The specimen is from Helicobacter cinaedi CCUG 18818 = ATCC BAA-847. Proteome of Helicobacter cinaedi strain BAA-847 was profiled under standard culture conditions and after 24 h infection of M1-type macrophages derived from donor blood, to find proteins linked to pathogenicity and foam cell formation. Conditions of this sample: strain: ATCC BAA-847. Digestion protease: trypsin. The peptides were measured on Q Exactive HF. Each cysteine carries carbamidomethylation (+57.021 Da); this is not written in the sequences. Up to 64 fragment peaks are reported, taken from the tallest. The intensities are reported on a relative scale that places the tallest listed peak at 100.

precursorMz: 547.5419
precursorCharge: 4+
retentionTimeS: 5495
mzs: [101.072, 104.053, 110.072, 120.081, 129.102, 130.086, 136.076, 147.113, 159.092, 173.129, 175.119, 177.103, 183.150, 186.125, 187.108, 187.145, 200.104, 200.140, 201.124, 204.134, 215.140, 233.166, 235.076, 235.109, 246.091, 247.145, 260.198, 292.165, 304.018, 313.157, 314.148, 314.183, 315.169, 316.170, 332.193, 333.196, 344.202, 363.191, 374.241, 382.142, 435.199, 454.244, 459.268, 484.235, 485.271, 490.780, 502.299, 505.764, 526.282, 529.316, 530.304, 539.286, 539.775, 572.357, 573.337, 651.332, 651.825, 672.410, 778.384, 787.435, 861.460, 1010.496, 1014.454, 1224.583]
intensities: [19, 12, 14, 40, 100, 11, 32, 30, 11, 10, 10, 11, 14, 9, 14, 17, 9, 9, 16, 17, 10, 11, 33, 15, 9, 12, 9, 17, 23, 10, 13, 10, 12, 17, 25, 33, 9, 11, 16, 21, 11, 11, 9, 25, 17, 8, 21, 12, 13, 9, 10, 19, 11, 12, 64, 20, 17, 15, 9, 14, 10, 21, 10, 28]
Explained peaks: y1 +K (147.113), y2 +L (260.198), y3 +N (374.241), y6 +VAQ (672.410), y7 +D (787.435), b2 +KY (292.165), b4 +PI (502.299), b5 +A (573.337), b11++ (651.332), y1-H2O (129.102), y1-NH3 (130.086), b4-NH3 (485.271), AQN internal (314.148), imm(Q) (101.072), imm(H) (110.072), imm(Y) (136.076)
Possible sequences: {"KYPIAELHGYEVDVAQNLK": "secure, 99%"}
Mods: none
Formula: C100H155N25O30
Precursor error: +0.6 ppm
Explained intensity: 37%
Bond coverage: 9 of 18
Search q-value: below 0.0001
Organism: Helicobacter cinaedi